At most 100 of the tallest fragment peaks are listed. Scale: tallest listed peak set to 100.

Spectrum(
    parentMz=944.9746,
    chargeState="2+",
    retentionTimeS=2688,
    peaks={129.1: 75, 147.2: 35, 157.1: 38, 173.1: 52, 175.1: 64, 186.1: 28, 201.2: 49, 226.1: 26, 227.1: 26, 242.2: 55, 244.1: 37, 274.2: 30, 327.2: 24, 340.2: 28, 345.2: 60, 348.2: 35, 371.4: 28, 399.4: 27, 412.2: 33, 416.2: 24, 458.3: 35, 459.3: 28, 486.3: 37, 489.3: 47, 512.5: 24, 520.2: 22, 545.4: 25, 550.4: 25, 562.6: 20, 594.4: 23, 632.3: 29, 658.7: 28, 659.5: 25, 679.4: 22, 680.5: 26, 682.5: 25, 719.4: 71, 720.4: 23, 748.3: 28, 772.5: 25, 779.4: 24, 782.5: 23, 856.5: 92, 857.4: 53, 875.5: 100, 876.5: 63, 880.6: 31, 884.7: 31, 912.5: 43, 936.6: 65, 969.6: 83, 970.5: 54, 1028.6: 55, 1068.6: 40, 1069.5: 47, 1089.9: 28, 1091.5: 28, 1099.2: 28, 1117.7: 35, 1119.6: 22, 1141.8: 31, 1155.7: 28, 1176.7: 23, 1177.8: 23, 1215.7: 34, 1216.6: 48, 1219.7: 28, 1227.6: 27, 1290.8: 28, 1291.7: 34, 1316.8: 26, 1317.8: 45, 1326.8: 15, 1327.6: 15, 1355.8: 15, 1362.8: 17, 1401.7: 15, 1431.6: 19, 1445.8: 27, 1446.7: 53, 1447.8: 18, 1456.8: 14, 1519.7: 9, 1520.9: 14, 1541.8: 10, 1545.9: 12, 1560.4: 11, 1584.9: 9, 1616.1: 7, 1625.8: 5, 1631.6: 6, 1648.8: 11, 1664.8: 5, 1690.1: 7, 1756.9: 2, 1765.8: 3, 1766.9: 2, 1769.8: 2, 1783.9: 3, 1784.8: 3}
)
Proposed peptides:
#1 TGDAVETFVLHSSSPSVR (0.99)
Mods: none
Share of listed intensity explained: 28%
Bonds covered: 13 of 17
Protein match: Triple functional domain protein (Trio, Q0KL02)
Residues: 2242-2259
Organism: Mus musculus
Neutral mass: 1887.935 Da
Residues whose order the peaks leave open: T1-A4, P15-S16
What each peak is:
  157.1 y1-18
  175.1 y1
  274.2 y2
  327.2 b4-18
  345.2 b4
  416.2 a5
  458.3 y4
  545.4 y5
  632.3 y6
  719.4 y7
  720.4 y7 13C
  856.5 y8
  857.4 y8 13C
  969.6 y9
  970.5 y9 13C
  1068.6 y10
  1215.7 y11
  1316.8 y12
  1431.6 b14
  1445.8 y13
  1769.8 y17-18

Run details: The sample derives from Mus musculus. The proteins were cleaved with trypsin. Acquisition details: instrument Orbitrap Fusion Lumos, fragmentation HCD. Fragments were measured at unit resolution, so match them within 0.5 m/z.